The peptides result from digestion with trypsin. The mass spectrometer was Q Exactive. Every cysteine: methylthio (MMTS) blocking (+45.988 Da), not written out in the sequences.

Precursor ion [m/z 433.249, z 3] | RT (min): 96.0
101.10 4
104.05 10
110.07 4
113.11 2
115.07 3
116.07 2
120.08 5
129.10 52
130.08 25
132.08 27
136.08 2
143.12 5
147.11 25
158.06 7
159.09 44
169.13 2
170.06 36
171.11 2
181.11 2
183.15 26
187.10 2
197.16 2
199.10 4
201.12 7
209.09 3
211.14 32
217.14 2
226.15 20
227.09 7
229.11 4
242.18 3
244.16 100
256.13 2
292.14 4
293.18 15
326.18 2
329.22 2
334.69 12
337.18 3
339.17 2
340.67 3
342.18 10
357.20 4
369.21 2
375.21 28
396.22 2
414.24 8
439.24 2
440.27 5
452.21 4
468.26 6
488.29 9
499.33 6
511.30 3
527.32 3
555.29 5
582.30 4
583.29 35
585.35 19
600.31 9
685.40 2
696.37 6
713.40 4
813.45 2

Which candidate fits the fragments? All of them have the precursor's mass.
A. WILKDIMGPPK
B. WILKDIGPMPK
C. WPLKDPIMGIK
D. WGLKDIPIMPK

D (WGLKDIPIMPK).

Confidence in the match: secure, 99%
Annotated peaks:
mz,ion
104.05,imm(M)
129.10,y1-H2O+
147.11,y1+
159.09,imm(W)
242.18,LK internal
244.16,y2+
292.14,b5-NH3++
293.18,y5++
342.18,PIM internal
357.20,b3+
375.21,y3+
414.24,GLKD internal
468.26,b4-NH3+
488.29,y4+
582.30,b5-H2O+
583.29,b5-NH3+
585.35,y5+
600.31,b5+
685.40,a6+
696.37,b6-NH3+
713.40,b6+
813.45,y7+